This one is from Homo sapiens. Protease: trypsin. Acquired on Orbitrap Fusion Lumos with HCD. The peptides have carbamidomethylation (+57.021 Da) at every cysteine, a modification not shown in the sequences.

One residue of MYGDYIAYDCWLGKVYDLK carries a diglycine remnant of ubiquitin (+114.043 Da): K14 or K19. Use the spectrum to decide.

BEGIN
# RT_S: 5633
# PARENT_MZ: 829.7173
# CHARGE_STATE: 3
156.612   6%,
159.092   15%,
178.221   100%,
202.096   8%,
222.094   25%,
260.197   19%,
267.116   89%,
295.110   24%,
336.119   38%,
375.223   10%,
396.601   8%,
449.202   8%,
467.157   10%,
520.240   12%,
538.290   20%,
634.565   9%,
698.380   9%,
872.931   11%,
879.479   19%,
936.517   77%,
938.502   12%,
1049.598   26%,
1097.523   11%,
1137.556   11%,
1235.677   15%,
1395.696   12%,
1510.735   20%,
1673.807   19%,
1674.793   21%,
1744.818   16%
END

The site is K14: MYGDYIAYDCWLGK[+114.0429]VYDLK. The signal assigned to y2 at 260.197, y3 at 375.223 and y4 at 538.290 is compatible with K14 and not with K19.

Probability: 99%
Identified fragments: y2 260.197; y3 375.223; y4 538.290; y6 879.479; y7 936.517; y8 1049.598; y9 1235.677; y10 1395.696; y11 1510.735; y12 1673.807; y13 1744.818; y13++ 872.931; b2 295.110; b4 467.157; a2 267.116; internal YGD 336.119; internal GDYI 449.202; immonium W 159.092